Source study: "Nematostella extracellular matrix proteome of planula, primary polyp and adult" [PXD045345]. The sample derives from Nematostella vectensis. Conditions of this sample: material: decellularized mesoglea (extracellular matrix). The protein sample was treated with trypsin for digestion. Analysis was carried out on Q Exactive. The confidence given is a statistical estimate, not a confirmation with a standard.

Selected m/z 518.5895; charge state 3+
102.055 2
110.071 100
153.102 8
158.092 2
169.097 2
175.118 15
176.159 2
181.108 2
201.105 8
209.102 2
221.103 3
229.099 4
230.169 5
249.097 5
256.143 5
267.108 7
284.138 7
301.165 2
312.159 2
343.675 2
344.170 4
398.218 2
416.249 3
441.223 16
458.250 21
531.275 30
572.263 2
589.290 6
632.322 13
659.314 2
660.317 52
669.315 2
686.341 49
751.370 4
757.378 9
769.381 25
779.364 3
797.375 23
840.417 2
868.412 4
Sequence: [TMT6plex]-WDEHAPMPWR
Confidence: confident, 99%
Competing matches: -
Mods: a TMT 6/10/11-plex tag on the N-terminus | Formula: C69[13C]4H101N18[15N]O17S | Calculated mass: 1552.7448 Da | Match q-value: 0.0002 | Organism: Nematostella vectensis | Observed mass: 1552.747 Da
Peak annotations: 102.06 imm E; 110.07 imm H; 158.09 y1-NH3+; 169.10 AP internal; 175.12 y1+; 181.11 HA-CO internal; 201.11 PM-CO internal; 209.10 HA internal; 229.10 PM internal; 230.17 cleaved tag; 249.10 EH-H2O internal; 256.14 PW-CO internal; 267.11 EH internal; 284.14 PW internal; 343.68 y5++; 344.17 y2-NH3+; 416.25 b1+; 441.22 y3-NH3+; 458.25 y3+; 531.28 b2+; 572.26 y4-NH3+; 589.29 y4+; 632.32 a3+; 660.32 b3+; 669.32 y5-NH3+; 686.34 y5+; 757.38 y6+; 769.38 a4+; 779.36 b4-H2O+; 797.38 b4+; 840.42 a5+; 868.41 b5+